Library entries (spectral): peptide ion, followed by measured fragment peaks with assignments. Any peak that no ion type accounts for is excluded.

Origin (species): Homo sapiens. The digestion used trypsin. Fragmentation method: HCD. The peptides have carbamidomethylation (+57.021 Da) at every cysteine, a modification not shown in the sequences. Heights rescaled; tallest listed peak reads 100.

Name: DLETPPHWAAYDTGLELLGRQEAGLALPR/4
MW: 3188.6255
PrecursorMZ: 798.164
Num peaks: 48
101.072 4 immonium Q
102.055 5 immonium E
110.072 23 immonium H
136.076 21 immonium Y
143.118 5 internal GL-CO
159.092 6 immonium W
171.113 7 internal GL
175.119 10 y1
201.123 100 a2
213.087 9 internal ET-H2O
215.139 5 internal LE-CO
229.118 25 b2
231.097 4 internal ET
235.119 11 internal PH
243.133 5 internal LE
255.145 12 y2-NH3
272.173 11 y2
296.151 6 internal HW-CO
324.145 6 internal HW
358.161 7 b3
456.292 8 y4
459.208 4 b4
584.334 16 y11(2+)
589.286 3 internal PPHWA
626.398 8 y6
640.876 13 y12(2+)
660.323 4 internal PPHWAA
761.938 17 y14(2+)
818.484 6 y15(2+)
846.452 5 y23(3+)
846.781 9 y23(3+) iso1
846.989 12 y16(2+)
847.488 14 y16(2+) iso1
897.515 21 y17(2+)
911.155 10 y25(3+)
911.482 21 y25(3+) iso1
954.535 5 y9
955.031 8 y18(2+)
955.531 13 y18(2+) iso1
1036.564 6 y19(2+)
1072.079 8 y20(2+)
1072.580 12 y20(2+) iso1
1107.602 17 y21(2+)
1108.098 27 y21(2+) iso1
1150.646 4 y11-NH3
1200.642 15 y22(2+)
1317.693 5 y24(2+)
1318.198 9 y24(2+) iso1
Match probability: 99%

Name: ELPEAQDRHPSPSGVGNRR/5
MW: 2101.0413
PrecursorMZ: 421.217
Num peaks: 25
110.072 10 immonium H
175.120 14 y1
215.140 71 a2
225.124 14 b2-H2O
243.135 8 b2
281.492 25 y8(3+)
298.140 6 internal PEA
329.692 9 y6(2+)
342.854 39 y10(3+)
372.791 16 y17(5+)
372.991 16 y17(5+) iso1
373.207 27 y7(2+)
412.728 8 y8-H2O(2+)
440.574 22 y12(3+)
456.733 13 y9-NH3(2+)
465.251 41 y9(2+)
478.916 8 y13(3+)
485.260 11 y4-NH3
513.777 42 y10(2+)
521.603 16 y14(3+)
545.282 100 y15(3+)
588.297 80 y16(3+)
641.351 8 y6-NH3
697.327 12 internal PEAQDR
728.381 7 y7-NH3
Match probability: 99%

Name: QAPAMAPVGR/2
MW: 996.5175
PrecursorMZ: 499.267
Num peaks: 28
141.103 15 internal AP-CO
169.098 26 internal AP
169.134 2 internal PV-CO
172.108 21 a2
175.119 10 y1
182.093 34 b2-H2O
183.078 5 b2-NH3
197.129 2 internal PV
200.103 8 b2
203.086 1 internal AM
232.141 3 y2
240.136 1 internal APA
254.151 1 internal PVG
280.130 15 b3-NH3
300.139 13 internal PAM
350.184 2 b4-H2O
351.167 27 b4-NH3
371.176 7 internal APAM
399.721 5 y8(2+)
410.252 2 y4-H2O
411.236 6 y4-NH3
428.262 53 y4
482.210 4 b5-NH3
490.262 2 precursor-H2O(2+)
630.341 50 y6
701.377 29 y7
781.411 4 y8-NH3
798.430 100 y8
Match probability: 99%